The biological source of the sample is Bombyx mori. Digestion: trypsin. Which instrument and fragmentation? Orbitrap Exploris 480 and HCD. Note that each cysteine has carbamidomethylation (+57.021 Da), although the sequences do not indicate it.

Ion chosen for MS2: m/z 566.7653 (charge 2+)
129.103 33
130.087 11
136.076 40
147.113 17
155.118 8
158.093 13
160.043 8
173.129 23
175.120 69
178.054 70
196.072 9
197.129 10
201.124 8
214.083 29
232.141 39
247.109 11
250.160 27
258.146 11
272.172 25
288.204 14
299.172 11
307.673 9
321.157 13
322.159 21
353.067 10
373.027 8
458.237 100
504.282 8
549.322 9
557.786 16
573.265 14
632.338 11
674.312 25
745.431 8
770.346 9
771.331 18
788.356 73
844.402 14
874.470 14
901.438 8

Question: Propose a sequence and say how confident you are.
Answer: {"GSSINTDPEGR": 0.99}

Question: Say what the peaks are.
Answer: 158.093 (y1-NH3+), 173.129 (int. SI-CO), 175.120 (y1+), 201.124 (int. SI), 214.083 (b3-H2O+), 232.141 (y2+), 458.237 (y4+), 573.265 (y5+), 674.312 (y6+), 770.346 (y7-H2O+), 771.331 (y7-NH3+), 788.356 (y7+), 901.438 (y8+)